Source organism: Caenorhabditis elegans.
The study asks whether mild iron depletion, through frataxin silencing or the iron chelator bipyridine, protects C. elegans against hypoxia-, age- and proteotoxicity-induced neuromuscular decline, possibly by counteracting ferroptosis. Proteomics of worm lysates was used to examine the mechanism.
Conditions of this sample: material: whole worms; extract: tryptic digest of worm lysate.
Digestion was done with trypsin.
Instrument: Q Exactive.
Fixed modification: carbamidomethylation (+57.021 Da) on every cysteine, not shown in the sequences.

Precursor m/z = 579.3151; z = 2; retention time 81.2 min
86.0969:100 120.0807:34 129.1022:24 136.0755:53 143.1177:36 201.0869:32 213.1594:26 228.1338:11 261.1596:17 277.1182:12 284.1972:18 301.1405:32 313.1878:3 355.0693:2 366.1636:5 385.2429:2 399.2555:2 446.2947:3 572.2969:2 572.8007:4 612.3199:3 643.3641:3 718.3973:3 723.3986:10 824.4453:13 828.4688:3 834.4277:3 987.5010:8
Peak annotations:
| m/z | ion |
|---|---|
| 86.0969 | L/I immonium |
| 129.1022 | y1-H2O |
| 136.0755 | Y immonium |
| 143.1177 | a2 |
| 228.1338 | int. NL |
| 446.2947 | y4 |
| 723.3986 | y6 |
| 824.4453 | y7 |
| 987.5010 | y8 |
Top hit: GIYTYNLSVK - probable, 90%
Modified residues: none | Elemental formula: C54H84N12O16 | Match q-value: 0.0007 | Protein's organism: Caenorhabditis elegans | Observed mass: 1156.616 Da | Stretches of unproven order: G1-I2, Y5-N6, L7-K10